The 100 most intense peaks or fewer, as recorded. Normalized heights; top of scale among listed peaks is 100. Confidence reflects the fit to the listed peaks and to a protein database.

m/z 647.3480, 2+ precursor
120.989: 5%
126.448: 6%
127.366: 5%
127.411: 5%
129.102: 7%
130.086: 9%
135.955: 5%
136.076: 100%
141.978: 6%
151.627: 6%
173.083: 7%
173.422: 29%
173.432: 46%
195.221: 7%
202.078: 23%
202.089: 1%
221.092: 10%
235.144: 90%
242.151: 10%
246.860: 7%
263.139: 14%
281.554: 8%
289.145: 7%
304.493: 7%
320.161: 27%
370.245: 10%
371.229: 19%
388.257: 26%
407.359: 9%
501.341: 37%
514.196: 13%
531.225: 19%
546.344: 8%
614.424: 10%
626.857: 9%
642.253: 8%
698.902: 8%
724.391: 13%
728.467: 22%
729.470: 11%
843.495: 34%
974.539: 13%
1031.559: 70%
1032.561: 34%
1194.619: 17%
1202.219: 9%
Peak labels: 388.257 is y3, 501.341 is y4, 614.424 is y5, 728.467 is y6, 843.495 is y7, 974.539 is y8, 1031.559 is y9, 1194.619 is y10, 263.139 is b2, 320.161 is b3, 129.102 is y1-H2O, 130.086 is y1-NH3, 370.245 is y3-H2O, 371.229 is y3-NH3, 235.144 is a2, 221.092 is internal YG, 242.151 is internal IQ, 136.076 is immonium Y, 729.470 is y6 13C, 1032.561 is y9 13C
Peptide: VYGMDNIIQLK, secure
Elemental formula: C58H96N14O17S
Calculated mass: 1292.6799 Da
Precursor mass error: +1.2 ppm
Bond coverage: 8 of 10
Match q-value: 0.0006
Precursor neutral mass: 1292.681 Da
Order not shown by the fragments: Q9-K11

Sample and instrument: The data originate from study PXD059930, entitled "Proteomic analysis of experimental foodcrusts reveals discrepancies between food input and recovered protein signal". Foodcrust extracted in 6 M GuHCl, reduced/alkylated (TCEP/CAA), SP3 bead clean-up, trypsin digestion, C18 ZipTip desalting; nanoLC C18 on Orbitrap Fusion, positive mode DDA top12, HCD. The digest was prepared with trypsin. These are HCD spectra acquired on Orbitrap Fusion.